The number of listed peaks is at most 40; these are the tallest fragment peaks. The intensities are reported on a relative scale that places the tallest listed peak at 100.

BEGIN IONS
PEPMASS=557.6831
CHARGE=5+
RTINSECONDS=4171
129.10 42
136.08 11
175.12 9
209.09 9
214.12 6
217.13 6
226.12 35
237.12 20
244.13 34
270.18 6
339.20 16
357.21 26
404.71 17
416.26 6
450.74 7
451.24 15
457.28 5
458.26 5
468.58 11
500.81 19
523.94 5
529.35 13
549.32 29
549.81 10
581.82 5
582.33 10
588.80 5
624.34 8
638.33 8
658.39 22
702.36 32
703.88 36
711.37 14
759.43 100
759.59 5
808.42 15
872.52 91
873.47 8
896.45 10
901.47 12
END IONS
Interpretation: KRYEVPHEHVQPFSGNAPSSLNYK, highly likely, 90%
Modifications: none; Mass error: +0.4 ppm; Backbone bonds with an ion: 7 of 23; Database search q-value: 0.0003; Protein: Sucrase-isomaltase, intestinal (Mgam, A0A571BF69); Location: 167-190; Organism: Mus musculus; Observed mass: 2783.379 Da
Peak assignments: 624.34 (y5); 711.37 (y6); 808.42 (y7); 404.71 (y7 2+); 588.80 (b9 2+); 638.33 (b10 2+); 702.36 (b11 2+); 468.58 (b11 3+); 896.45 (b15 2+); 129.10 (y1-H2O); 136.08 (Y immonium)

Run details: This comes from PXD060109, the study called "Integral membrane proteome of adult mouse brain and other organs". Sample organism: Mus musculus. Experimental condition: genotype: wild type; material: intestine; extract: integral membrane fraction (carbonate-extracted); time: adult. Protease for the digest: trypsin.